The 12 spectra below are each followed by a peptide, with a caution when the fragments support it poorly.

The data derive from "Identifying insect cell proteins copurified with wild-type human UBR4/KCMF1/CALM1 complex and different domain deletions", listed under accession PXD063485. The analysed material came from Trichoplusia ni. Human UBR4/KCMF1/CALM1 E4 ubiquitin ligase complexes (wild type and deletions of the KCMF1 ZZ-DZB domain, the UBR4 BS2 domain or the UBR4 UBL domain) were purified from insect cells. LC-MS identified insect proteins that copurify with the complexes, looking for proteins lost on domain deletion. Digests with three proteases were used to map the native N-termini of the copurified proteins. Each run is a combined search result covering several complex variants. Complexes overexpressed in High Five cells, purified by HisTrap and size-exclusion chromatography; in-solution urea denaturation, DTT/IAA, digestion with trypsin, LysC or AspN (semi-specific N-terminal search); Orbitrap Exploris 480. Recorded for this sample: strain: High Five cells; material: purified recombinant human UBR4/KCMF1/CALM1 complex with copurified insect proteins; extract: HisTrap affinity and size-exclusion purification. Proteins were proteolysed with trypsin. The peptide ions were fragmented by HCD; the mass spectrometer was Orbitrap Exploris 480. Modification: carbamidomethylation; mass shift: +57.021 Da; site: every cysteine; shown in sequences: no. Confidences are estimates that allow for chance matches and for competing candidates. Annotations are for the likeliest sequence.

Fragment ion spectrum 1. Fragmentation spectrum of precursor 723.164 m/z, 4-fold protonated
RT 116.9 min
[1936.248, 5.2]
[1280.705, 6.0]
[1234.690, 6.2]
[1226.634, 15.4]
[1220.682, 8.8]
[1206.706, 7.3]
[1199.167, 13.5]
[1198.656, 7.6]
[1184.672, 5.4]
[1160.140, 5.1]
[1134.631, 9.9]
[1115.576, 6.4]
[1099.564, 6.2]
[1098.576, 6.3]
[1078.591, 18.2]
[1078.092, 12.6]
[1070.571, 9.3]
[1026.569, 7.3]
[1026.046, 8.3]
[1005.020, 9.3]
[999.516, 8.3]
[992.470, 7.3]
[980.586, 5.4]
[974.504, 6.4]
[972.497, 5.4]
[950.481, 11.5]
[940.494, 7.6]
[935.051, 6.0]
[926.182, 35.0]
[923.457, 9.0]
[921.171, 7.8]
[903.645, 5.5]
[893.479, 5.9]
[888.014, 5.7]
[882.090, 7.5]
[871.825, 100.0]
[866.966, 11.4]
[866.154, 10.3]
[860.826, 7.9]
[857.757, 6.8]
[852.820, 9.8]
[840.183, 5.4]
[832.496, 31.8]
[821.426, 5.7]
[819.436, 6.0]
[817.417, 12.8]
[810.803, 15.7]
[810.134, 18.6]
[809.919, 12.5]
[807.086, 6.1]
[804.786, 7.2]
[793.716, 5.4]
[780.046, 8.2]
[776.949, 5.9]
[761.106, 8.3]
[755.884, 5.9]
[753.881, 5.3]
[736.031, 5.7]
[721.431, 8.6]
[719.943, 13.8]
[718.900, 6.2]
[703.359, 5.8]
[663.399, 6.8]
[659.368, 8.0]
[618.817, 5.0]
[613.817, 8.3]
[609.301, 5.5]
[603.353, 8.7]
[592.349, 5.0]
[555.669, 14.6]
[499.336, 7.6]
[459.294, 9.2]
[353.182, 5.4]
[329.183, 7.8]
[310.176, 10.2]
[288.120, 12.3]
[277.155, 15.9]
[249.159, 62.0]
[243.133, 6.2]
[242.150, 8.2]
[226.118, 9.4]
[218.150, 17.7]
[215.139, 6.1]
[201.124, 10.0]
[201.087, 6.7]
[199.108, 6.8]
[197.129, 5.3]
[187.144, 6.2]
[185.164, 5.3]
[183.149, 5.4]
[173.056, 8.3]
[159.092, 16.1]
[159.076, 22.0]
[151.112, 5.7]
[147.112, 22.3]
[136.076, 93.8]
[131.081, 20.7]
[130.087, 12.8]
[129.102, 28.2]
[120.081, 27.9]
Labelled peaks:
m/z 147.11: y(1) +K
m/z 218.15: y(2) +A
m/z 459.29: y(4) +LQ
m/z 659.37: y(6) +AE
m/z 663.40: y(13)++
m/z 719.94: y(14)++ +I
m/z 832.50: y(16)++ +PQ
m/z 761.11: y(21)+++
m/z 810.13: y(22)+++ +F
m/z 852.82: y(23)+++ +Q
m/z 871.83: y(24)+++ +G
m/z 926.18: y(25)+++ +Y
m/z 277.16: b(2) +LY
m/z 609.30: b(5) +GQF
m/z 999.52: b(8) +YRA
m/z 1098.58: b(9) +V
m/z 1226.63: b(10) +Q
m/z 613.82: b(10)++
m/z 129.10: y(1)-H2O
m/z 130.09: y(1)-NH3
m/z 201.12: y(2)-NH3
m/z 329.18: y(3)-NH3
m/z 888.01: y(17)-NH3++
m/z 249.16: a(2)
m/z 718.90: parent-NH3++++
m/z 201.09: int. AE
m/z 215.14: int. EL-CO
m/z 226.12: int. QP
m/z 242.15: int. QI
m/z 243.13: int. EL
m/z 120.08: imm. F
m/z 136.08: imm. Y
First choice: LYGQFYRAVQPQIGALRGVLAELQAK
Certainty: fairly confident
Also possible: none
Modified residues: none | Theoretical neutral mass: 2888.6025 Da | Explained intensity: 53% | Cleavages seen: 14 of 25 | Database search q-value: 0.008 | Taxon: Trichoplusia ni | Residues the ladder does not order: Y6-A8, P11-Q12, G14-L20, A21-E22, L23-Q24

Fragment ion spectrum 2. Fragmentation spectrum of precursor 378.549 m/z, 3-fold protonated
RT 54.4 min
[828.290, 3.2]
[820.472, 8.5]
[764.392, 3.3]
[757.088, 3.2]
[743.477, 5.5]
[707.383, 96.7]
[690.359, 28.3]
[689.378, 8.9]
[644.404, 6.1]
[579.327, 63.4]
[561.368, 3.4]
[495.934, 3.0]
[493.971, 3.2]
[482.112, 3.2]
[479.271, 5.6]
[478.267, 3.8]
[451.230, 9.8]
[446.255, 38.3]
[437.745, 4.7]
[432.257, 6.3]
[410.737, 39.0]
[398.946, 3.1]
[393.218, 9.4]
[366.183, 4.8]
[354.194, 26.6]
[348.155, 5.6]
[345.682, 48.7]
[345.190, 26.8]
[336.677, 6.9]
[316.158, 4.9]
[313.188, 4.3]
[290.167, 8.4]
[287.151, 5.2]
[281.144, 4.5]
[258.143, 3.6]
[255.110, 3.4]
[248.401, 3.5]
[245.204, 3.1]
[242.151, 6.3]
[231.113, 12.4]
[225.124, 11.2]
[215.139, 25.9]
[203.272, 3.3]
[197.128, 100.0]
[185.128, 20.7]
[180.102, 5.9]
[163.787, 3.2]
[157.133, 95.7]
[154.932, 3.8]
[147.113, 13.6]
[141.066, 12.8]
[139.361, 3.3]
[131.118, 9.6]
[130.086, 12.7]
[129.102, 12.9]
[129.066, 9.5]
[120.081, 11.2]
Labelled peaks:
m/z 147.11: y(1) +K
m/z 432.26: y(3) +RE
m/z 579.33: y(4) +F
m/z 290.17: y(4)++
m/z 707.38: y(5) +Q
m/z 354.19: y(5)++
m/z 820.47: y(6) +L
m/z 410.74: y(6)++
m/z 446.26: y(7)++ +A
m/z 129.10: y(1)-H2O
m/z 130.09: y(1)-NH3
m/z 258.14: y(2)-H2O
m/z 689.38: y(5)-H2O
m/z 690.36: y(5)-NH3
m/z 345.19: y(5)-H2O++
m/z 345.68: y(5)-NH3++
m/z 437.75: y(7)-NH3++
m/z 225.12: b(2)-H2O
m/z 215.14: a(2)
m/z 157.13: int. LA-CO
m/z 185.13: int. LA
m/z 242.15: int. LQ
m/z 313.19: int. ALQ
m/z 120.08: imm. F
First choice: ELALQFREK
Certainty: confident
Also possible: none
Modified residues: none | Theoretical neutral mass: 1132.6241 Da | Explained intensity: 70% | Cleavages seen: 6 of 8 | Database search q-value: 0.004 | Taxon: Trichoplusia ni | Residues the ladder does not order: E1-L2, R7-E8

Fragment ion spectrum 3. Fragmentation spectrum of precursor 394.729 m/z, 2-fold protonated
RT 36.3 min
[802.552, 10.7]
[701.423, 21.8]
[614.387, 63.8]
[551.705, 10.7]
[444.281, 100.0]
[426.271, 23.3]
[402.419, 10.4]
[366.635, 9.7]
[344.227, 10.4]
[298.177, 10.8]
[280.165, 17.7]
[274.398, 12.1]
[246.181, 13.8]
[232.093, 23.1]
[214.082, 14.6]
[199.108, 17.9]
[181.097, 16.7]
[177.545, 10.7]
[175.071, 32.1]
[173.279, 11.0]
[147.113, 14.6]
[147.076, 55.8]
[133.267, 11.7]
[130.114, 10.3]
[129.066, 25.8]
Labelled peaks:
m/z 147.11: y(1) +K
m/z 246.18: y(2) +V
m/z 444.28: y(4) +PT
m/z 614.39: y(6) +GL
m/z 701.42: y(7) +S
m/z 175.07: b(2) +SS
m/z 232.09: b(3) +G
m/z 426.27: y(4)-H2O
m/z 214.08: b(3)-H2O
m/z 147.08: a(2)
m/z 181.10: int. PT-H2O
m/z 199.11: int. PT
m/z 280.17: int. PTV-H2O
m/z 298.18: int. PTV
First choice: SSGLPTVK
Certainty: fairly confident
Also possible: none
Modified residues: none | Theoretical neutral mass: 787.4440 Da | Explained intensity: 76% | Cleavages seen: 6 of 7 | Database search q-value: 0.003 | Taxon: Trichoplusia ni | Residues the ladder does not order: P5-T6

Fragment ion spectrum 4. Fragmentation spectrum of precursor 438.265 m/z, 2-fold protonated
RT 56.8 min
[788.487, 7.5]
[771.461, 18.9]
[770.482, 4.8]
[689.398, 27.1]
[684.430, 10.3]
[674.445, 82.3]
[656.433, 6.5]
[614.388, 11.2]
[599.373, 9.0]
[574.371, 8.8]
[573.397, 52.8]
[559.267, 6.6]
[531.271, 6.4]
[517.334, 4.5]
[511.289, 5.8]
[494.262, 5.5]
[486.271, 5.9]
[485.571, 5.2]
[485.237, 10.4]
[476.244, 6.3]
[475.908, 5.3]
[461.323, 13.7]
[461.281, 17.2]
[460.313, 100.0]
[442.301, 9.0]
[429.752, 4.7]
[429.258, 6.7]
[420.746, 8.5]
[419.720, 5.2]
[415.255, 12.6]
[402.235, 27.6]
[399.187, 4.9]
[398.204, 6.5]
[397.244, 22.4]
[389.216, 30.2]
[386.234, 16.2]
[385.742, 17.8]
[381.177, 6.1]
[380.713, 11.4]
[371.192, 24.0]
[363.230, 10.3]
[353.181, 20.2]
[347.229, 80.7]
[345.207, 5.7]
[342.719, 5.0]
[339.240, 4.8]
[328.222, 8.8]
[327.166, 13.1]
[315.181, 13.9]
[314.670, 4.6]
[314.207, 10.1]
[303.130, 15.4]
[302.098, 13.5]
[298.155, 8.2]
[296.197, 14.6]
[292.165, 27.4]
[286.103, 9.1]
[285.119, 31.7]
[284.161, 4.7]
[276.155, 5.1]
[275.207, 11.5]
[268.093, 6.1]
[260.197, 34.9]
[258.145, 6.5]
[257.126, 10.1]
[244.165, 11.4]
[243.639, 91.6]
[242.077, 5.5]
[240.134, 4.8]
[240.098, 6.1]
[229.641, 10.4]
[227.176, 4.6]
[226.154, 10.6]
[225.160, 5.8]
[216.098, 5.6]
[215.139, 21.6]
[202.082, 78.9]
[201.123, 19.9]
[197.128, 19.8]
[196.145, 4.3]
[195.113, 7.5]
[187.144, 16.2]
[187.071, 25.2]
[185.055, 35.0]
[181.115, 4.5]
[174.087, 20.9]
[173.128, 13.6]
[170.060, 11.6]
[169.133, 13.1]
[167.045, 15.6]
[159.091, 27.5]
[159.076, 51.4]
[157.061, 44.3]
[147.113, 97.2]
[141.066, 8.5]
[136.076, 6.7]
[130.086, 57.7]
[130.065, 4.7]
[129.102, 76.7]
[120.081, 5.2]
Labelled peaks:
m/z 147.11: y(1) +K
m/z 260.20: y(2) +I
m/z 347.23: y(3) +S
m/z 460.31: y(4) +L
m/z 573.40: y(5) +L
m/z 674.45: y(6) +T
m/z 788.49: y(7) +N
m/z 202.08: b(2) +SN
m/z 303.13: b(3) +T
m/z 129.10: y(1)-H2O
m/z 130.09: y(1)-NH3
m/z 442.30: y(4)-H2O
m/z 656.43: y(6)-H2O
m/z 770.48: y(7)-H2O
m/z 771.46: y(7)-NH3
m/z 385.74: y(7)-H2O++
m/z 386.23: y(7)-NH3++
m/z 185.06: b(2)-NH3
m/z 285.12: b(3)-H2O
m/z 286.10: b(3)-NH3
m/z 398.20: b(4)-H2O
m/z 399.19: b(4)-NH3
m/z 511.29: b(5)-H2O
m/z 174.09: a(2)
m/z 429.26: parent-H2O++
m/z 429.75: parent-NH3++
m/z 173.13: int. LS-CO
m/z 187.14: int. TL-CO
m/z 197.13: int. TL-H2O
m/z 201.12: int. LS
m/z 215.14: int. TL
m/z 216.10: int. NT
m/z 227.18: int. LL
m/z 296.20: int. LLS-H2O
m/z 314.21: int. LLS
m/z 328.22: int. TLL
m/z 415.26: int. TLLS
First choice: SNTLLSIK
Certainty: confident
Also possible: none
Modified residues: none | Theoretical neutral mass: 874.5124 Da | Explained intensity: 55% | Cleavages seen: 7 of 7 | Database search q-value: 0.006 | Taxon: Trichoplusia ni | Residues the ladder does not order: none

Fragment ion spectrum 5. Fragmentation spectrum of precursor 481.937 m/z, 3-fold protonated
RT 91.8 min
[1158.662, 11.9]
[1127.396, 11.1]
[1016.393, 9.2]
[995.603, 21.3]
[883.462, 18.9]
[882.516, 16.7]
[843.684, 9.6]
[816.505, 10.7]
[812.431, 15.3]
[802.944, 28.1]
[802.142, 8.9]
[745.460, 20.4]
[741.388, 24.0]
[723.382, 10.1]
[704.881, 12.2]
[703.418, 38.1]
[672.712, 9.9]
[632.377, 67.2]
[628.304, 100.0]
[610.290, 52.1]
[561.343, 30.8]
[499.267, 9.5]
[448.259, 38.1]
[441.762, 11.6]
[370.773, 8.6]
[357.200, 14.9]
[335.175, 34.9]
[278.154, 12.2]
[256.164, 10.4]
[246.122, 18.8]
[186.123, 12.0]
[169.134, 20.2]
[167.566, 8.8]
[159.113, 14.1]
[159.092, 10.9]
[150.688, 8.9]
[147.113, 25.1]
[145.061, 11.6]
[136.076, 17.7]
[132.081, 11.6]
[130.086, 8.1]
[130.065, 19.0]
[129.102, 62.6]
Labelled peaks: no ion series assigned
First choice: no peptide assigned

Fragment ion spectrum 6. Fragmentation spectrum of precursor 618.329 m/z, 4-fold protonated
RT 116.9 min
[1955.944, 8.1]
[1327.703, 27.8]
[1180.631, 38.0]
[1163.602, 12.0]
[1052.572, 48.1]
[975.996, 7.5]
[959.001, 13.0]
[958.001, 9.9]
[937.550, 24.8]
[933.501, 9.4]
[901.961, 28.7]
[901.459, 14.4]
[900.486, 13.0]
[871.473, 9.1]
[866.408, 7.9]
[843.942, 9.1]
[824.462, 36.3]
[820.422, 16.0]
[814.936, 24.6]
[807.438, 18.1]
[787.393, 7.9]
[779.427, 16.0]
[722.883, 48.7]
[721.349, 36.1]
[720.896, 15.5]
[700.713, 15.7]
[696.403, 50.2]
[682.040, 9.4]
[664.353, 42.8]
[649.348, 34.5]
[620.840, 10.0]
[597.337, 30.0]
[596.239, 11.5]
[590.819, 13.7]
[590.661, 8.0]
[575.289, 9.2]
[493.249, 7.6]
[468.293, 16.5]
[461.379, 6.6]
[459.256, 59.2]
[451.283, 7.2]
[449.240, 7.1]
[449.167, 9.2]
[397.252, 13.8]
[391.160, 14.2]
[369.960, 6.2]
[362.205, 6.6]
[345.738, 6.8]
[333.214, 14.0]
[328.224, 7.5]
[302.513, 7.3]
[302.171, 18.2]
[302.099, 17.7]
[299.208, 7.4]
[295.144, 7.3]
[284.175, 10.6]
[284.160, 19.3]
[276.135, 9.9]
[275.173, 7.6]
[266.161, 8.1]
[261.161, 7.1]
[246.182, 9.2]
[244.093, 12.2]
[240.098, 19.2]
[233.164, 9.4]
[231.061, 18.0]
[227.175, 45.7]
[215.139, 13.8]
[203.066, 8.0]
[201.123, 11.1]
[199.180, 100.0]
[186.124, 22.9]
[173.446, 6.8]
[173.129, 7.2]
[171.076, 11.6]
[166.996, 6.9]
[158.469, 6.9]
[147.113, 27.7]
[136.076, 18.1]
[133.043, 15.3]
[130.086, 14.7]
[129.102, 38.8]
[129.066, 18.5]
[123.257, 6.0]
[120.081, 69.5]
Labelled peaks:
m/z 147.11: y(1) +K
m/z 246.18: y(2) +V
m/z 333.21: y(3) +S
m/z 620.84: y(10)++
m/z 649.35: y(11)++ +G
m/z 722.88: y(12)++ +F
m/z 779.43: y(13)++ +I
m/z 843.94: y(14)++ +E
m/z 901.46: y(15)++ +D
m/z 958.00: y(16)++ +I
m/z 700.71: y(18)+++ +GK
m/z 807.44: b(14)++
m/z 129.10: y(1)-H2O
m/z 130.09: y(1)-NH3
m/z 240.10: b(2)-H2O
m/z 299.21: int. IGK
m/z 120.08: imm. F
m/z 136.08: imm. Y
m/z 901.96: y(15)++ 13C
First choice: EQIGKIDEIFGNLRDYFVSVK
Certainty: confident
Also possible: none
Modified residues: none | Theoretical neutral mass: 2469.2904 Da | Explained intensity: 27% | Cleavages seen: 12 of 20 | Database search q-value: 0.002 | Taxon: Trichoplusia ni | Residues the ladder does not order: E1-I3, G4-K5, N12-R14, D15-V18

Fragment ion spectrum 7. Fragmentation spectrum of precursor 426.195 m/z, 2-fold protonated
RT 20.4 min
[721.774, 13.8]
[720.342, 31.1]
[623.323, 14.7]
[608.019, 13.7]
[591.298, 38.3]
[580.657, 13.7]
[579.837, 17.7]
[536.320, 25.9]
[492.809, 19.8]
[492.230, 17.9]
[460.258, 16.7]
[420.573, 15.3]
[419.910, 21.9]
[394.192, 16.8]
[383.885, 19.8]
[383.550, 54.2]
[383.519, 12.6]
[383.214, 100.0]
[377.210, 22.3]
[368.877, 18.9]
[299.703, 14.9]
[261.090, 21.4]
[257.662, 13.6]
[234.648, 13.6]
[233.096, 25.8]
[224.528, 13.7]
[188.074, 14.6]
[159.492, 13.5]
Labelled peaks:
m/z 492.23: y(4)
m/z 591.30: y(5) +V
m/z 720.34: y(6) +E
m/z 261.09: b(2) +ME
m/z 233.10: a(2)
First choice: MEVDETK
Certainty: fairly confident
Also possible: none
Modified residues: none | Theoretical neutral mass: 850.3742 Da | Explained intensity: 21% | Cleavages seen: 3 of 6 | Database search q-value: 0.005 | Taxon: Trichoplusia ni | Residues the ladder does not order: D4-K7

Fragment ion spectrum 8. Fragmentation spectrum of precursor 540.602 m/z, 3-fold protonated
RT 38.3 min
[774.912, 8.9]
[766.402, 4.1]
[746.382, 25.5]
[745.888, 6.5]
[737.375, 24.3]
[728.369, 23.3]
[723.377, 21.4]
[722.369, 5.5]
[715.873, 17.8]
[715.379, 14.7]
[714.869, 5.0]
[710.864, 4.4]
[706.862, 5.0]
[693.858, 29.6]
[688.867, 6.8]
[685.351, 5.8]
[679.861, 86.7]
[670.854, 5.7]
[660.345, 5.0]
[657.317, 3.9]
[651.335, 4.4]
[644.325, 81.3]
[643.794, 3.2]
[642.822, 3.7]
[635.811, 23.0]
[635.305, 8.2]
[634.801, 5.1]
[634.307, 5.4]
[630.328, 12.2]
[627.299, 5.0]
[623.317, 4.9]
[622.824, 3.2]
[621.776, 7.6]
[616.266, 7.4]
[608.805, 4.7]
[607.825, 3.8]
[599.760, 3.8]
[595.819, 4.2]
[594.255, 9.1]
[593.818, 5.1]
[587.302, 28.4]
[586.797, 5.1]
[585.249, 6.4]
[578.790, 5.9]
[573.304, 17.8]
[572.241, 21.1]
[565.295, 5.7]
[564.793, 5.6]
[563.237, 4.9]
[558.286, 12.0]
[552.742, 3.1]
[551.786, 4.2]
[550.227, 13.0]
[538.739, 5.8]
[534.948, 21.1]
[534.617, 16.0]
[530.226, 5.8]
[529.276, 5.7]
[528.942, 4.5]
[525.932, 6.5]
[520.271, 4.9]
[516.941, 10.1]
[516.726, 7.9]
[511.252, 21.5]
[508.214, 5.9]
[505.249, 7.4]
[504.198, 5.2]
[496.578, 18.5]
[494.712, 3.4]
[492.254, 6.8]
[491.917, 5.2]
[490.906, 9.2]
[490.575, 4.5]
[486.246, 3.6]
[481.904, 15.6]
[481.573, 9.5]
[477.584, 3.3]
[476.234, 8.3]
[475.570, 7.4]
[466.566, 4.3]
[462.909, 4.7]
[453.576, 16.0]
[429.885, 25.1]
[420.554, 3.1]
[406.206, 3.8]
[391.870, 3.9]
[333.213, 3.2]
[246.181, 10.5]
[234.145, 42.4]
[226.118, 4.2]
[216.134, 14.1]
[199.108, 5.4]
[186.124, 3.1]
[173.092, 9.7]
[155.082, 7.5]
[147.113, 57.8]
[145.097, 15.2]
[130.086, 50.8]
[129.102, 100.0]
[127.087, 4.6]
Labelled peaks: no ion series assigned
First choice: unknown

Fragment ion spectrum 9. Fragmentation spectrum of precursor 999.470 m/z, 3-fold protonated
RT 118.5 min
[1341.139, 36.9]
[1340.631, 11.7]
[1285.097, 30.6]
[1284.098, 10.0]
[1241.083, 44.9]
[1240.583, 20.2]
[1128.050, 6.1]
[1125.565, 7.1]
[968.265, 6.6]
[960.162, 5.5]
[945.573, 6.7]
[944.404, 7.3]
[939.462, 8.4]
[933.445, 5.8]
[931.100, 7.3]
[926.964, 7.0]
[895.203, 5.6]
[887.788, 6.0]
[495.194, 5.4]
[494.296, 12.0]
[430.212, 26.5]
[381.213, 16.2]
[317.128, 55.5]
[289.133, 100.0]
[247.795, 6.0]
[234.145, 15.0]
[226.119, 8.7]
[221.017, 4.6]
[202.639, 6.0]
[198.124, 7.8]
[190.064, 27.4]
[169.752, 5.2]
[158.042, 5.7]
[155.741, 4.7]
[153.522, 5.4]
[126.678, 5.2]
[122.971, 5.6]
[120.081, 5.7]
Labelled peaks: no ion series assigned
First choice: no confident match

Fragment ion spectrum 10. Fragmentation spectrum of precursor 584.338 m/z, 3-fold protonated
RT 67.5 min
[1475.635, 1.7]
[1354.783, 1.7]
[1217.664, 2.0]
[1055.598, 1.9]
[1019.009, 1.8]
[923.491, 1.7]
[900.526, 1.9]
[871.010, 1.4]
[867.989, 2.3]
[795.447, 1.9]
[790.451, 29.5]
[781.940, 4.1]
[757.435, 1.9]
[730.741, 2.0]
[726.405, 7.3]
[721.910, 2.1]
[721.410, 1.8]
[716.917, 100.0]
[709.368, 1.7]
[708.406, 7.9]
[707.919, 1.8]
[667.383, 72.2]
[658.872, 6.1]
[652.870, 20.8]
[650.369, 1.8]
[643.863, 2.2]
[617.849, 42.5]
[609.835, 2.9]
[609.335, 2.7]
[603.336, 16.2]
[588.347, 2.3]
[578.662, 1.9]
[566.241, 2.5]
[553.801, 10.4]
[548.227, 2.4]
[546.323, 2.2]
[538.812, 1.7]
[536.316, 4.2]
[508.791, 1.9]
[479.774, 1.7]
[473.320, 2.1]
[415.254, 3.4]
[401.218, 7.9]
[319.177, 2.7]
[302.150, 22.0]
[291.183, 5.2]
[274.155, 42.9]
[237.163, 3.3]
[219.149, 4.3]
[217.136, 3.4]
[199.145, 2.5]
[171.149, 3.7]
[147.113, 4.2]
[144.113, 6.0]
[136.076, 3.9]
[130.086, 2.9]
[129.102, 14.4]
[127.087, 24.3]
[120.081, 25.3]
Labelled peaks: no ion series assigned
First choice: no reliable match

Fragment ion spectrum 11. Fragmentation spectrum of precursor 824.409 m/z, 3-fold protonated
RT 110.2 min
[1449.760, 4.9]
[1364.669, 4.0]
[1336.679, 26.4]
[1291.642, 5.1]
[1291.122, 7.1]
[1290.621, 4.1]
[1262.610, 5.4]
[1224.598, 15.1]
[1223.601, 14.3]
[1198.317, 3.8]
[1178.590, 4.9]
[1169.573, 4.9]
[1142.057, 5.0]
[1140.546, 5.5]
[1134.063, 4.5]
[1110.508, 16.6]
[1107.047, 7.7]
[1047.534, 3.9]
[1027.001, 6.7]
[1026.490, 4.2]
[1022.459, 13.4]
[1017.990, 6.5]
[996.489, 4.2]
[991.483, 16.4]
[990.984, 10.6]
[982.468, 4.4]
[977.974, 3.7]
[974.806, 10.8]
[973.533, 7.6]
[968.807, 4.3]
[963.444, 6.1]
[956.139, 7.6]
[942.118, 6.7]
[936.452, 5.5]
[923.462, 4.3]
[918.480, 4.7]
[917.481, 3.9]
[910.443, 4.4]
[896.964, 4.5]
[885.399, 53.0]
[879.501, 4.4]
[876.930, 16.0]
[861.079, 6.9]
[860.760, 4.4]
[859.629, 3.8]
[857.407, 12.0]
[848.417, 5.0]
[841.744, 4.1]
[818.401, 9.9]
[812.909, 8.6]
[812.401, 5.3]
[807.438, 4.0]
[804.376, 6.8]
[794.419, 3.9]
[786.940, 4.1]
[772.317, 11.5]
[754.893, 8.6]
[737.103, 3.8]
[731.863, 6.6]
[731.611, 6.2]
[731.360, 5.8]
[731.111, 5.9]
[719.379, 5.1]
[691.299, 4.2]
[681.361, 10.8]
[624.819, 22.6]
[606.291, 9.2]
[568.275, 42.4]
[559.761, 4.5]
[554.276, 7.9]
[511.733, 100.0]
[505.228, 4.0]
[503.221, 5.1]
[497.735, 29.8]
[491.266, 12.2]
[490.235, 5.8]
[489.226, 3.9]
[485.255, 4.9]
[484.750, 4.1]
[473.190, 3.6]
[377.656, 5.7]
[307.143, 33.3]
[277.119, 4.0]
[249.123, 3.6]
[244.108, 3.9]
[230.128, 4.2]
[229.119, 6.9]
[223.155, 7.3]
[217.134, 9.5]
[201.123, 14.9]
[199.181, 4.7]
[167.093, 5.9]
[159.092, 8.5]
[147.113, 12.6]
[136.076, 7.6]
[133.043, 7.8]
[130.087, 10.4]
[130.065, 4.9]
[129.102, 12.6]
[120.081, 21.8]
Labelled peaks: no ion series assigned
First choice: no reliable match

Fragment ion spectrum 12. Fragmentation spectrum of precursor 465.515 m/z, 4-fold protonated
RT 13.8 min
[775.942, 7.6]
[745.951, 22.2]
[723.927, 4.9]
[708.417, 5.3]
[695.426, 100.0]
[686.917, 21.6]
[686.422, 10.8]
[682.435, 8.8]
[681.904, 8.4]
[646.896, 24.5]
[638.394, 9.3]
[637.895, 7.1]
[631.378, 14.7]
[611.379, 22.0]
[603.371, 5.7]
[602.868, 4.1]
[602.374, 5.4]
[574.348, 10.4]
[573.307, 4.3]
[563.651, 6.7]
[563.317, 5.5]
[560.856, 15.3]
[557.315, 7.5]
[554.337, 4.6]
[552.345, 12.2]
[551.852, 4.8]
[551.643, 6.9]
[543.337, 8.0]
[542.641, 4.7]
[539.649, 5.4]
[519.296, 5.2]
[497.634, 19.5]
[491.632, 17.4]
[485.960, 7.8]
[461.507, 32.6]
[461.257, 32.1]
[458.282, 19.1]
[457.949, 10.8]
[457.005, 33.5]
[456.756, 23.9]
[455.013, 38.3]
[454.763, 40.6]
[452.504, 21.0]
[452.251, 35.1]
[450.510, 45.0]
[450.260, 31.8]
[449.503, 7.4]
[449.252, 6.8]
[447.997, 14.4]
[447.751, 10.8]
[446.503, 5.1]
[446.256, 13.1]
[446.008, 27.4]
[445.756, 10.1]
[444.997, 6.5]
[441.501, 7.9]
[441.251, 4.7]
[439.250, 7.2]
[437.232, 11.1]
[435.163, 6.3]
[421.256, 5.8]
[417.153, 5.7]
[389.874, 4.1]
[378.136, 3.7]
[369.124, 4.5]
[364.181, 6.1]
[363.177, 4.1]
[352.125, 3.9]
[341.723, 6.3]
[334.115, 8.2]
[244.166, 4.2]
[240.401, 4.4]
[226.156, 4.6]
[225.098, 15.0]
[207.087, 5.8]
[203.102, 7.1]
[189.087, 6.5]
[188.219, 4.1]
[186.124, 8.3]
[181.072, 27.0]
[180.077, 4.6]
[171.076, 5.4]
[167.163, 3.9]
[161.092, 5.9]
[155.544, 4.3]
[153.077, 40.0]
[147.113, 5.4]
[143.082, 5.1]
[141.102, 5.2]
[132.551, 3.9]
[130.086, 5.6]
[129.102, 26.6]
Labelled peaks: no ion series assigned
First choice: unidentified